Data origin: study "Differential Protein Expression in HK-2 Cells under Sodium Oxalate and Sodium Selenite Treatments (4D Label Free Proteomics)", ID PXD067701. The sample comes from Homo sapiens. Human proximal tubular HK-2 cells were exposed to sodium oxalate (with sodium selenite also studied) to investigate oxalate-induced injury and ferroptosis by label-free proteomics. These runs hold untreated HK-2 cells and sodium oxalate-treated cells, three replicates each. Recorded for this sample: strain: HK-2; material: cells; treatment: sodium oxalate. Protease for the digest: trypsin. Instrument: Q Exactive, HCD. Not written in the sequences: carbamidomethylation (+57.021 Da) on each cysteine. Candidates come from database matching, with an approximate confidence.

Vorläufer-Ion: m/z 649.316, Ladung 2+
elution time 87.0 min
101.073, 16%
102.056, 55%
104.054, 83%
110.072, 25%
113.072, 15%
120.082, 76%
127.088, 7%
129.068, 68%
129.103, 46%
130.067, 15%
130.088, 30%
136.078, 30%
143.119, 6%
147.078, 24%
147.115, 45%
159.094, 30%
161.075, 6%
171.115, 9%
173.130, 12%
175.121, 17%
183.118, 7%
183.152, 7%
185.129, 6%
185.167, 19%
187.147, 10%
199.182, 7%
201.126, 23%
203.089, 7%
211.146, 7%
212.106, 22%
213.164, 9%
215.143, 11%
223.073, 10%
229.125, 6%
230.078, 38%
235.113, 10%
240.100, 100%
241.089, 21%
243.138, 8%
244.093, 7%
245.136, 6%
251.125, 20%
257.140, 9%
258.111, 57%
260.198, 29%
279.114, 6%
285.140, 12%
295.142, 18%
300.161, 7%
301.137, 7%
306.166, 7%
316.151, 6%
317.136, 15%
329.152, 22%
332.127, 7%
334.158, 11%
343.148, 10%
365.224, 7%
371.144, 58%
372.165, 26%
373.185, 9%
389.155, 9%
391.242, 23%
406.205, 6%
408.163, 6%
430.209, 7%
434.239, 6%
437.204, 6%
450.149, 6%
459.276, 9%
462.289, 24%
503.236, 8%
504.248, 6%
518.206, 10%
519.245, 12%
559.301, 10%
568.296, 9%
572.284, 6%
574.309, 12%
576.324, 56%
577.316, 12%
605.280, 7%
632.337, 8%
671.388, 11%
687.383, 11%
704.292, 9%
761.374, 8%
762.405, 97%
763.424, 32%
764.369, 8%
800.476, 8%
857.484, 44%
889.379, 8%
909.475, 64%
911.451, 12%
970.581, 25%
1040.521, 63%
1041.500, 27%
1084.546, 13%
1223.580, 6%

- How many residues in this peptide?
  The peptide has 10 residues.

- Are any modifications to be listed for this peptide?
  No modification to report.

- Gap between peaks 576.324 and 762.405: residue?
  A difference of 186.081 is observed; it matches tryptophan (W), residue mass 186.079.

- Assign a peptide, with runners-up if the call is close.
  EQMFWNAMLK
Assignment confidence: firm

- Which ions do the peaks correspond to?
  101.07 Q immonium | 102.06 a(1) | 104.05 M immonium | 120.08 F immonium | 129.10 y(1)-H2O | 130.09 y(1)-NH3 | 147.12 y(1) | 159.09 W immonium | 203.09 int. AM | 240.10 b(2)-H2O | 245.14 int. ML | 258.11 b(2) | 260.20 y(2) | 306.17 int. FW-CO | 334.16 int. FW | 371.14 b(3)-H2O | 389.16 b(3) | 391.24 y(3) | 519.25 int. FWNA | 559.30 y(5)-NH3 | 576.32 y(5) | 704.29 b(5)-H2O | 762.41 y(6) | 889.38 b(7)-H2O | 909.48 y(7) | 1040.52 y(8)

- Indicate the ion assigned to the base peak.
  You are looking at b(2)-H2O at m/z 240.100, which corresponds to the first 2 residues (EQ), charge 1+ after loss of water.

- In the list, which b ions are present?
  b2 and b3.